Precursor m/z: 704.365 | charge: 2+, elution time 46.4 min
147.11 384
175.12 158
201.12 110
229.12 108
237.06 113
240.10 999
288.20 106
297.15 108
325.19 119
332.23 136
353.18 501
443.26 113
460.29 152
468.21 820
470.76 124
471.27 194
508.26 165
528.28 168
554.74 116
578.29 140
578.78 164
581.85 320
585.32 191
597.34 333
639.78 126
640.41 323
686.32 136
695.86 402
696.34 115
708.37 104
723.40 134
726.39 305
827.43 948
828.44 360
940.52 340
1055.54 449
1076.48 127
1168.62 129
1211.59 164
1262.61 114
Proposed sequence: (pyro)-QQLDLTEHQGKK
Probability correct: 99%
Runners-up: none
Molecular formula: C60H98N18O21
Calculated mass: 1406.7154 Da
Backbone bonds with an ion: 9 of 11
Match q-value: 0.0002
Organism: Rattus norvegicus
Stretches of unproven order: Q1-Q2, G10-K11
Peak identities:
147.11 384 y1
175.12 158 unassigned
201.12 110 internal LD-CO
229.12 108 internal LD
237.06 113 unassigned
240.10 999 b2
288.20 106 unassigned
297.15 108 unassigned
325.19 119 a3
332.23 136 y3
353.18 501 b3
443.26 113 y4-NH3
460.29 152 y4
468.21 820 b4
470.76 124 y8²⁺
471.27 194 unassigned
508.26 165 unassigned
528.28 168 y9²⁺
554.74 116 unassigned
578.29 140 unassigned
578.78 164 unassigned
581.85 320 unassigned
585.32 191 unassigned
597.34 333 y5
639.78 126 unassigned
640.41 323 unassigned
686.32 136 unassigned
695.86 402 precursor-NH3²⁺
696.34 115 unassigned
708.37 104 y6-H2O
723.40 134 unassigned
726.39 305 y6
827.43 948 y7
828.44 360 unassigned
940.52 340 y8
1055.54 449 y9
1076.48 127 unassigned
1168.62 129 y10
1211.59 164 unassigned
1262.61 114 unassigned

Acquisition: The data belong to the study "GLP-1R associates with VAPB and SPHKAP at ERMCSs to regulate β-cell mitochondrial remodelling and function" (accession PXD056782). Source organism: Rattus norvegicus. Sample details: material: beta cell line (insulinoma cells); extract: anti-FLAG co-immunoprecipitate, on-bead tryptic digest. Protein digestion was performed with trypsin. Instrument and fragmentation method: Q Exactive, HCD.